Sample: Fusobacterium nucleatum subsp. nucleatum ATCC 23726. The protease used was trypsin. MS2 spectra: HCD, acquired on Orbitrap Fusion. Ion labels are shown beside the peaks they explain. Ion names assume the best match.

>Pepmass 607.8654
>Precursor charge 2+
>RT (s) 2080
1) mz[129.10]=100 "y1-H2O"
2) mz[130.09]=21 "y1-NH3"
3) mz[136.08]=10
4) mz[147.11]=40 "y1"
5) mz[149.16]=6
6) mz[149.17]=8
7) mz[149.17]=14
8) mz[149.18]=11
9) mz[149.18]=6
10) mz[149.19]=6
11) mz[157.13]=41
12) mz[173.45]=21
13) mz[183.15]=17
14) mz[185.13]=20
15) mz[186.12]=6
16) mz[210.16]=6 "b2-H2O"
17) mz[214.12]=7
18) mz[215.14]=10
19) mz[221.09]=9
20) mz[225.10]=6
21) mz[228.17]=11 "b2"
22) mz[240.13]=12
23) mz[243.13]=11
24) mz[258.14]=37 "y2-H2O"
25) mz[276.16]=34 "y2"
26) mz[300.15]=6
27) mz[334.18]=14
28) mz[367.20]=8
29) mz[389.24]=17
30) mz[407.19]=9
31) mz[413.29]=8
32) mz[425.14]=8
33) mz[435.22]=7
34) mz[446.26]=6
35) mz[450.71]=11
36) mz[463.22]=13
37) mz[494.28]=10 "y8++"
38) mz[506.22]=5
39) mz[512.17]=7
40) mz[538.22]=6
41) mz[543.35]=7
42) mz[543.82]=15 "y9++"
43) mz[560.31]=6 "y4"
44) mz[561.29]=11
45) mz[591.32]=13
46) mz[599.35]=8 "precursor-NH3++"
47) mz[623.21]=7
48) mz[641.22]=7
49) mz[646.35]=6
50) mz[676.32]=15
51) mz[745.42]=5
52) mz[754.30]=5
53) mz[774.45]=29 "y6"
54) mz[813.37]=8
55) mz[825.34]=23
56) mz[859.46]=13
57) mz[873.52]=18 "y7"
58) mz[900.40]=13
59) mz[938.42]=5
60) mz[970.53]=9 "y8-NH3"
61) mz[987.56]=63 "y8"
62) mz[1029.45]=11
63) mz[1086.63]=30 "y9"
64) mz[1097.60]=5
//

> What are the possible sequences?
KVNVTLRQEK (confidence 0.99)
Probably co-isolated: ALESHDGDIEK (2+, m/z 607.29): 185.13 = b2, 389.24 = y3, 561.29 = y5, 676.32 = y6, 813.37 = y7, 825.34 = b8, 900.40 = y8, 938.42 = b9, 1029.45 = y9